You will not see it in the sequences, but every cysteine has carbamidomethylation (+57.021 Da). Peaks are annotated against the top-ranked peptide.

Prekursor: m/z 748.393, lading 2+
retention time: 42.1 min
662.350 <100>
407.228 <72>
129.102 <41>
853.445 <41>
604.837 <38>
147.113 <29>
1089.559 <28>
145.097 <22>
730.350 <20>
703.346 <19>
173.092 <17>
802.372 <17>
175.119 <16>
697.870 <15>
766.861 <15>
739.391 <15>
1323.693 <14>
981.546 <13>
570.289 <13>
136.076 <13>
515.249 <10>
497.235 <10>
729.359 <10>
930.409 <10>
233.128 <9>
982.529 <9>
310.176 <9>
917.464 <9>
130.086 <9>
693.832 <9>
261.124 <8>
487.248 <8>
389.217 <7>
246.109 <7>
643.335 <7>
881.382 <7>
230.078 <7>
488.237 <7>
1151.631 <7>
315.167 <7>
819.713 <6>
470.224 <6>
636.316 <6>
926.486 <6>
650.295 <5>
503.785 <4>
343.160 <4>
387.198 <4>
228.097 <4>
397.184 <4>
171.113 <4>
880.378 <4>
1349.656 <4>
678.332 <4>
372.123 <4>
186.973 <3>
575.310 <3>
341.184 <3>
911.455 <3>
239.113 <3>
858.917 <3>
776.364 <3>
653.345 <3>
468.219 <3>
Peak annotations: 147.113 (y1 +K), 310.176 (y2 +Y), 407.228 (y3 +P), 570.289 (y4 +Y), 853.445 (y7 +PSV), 981.546 (y8 +K), 1151.631 (y10 +GL), 604.837 (y11^2 +G), 1323.693 (y12 +N[Deamidated]), 662.350 (y12^2), 697.870 (y13^2 +A), 173.092 (b2 +TA), 515.249 (b6), 643.335 (b7 +K), 926.486 (b10 +PSV), 1089.559 (b11 +Y), 1349.656 (b13 +PY), 129.102 (y1-H2O), 130.086 (y1-NH3), 389.217 (y3-H2O), 653.345 (y12-H2O^2), 497.235 (b6-H2O), 145.097 (a2), 487.248 (a6), 739.391 (parent-H2O^2), 171.113 (internal GL), 230.078 (internal N[Deamidated]GG), 233.128 (internal YP-CO), 261.124 (internal YP), 343.160 (internal N[Deamidated]GGL), 136.076 (imm Y)
Matches: {"TAN[Deamidated]GGLKPSVYPYK": 0.99}
Mods: deamidation on N3
Molecular formula: C69H106N16O21
Monoisotopic mass: 1494.7718 Da
Share of listed intensity explained: 71%
Protein match: Zinc finger and BTB domain-containing protein 38 (ZBTB38, Q8NAP3)
Location: 551-564
Organism: Homo sapiens
Precursor neutral mass: 1494.771 Da
Residues the ladder does not order: G5-L6, P8-V10

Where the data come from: Biological source: Homo sapiens. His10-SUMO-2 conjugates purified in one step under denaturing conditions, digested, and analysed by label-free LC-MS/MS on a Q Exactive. Protein digestion was performed with trypsin. Spectra were acquired by HCD fragmentation.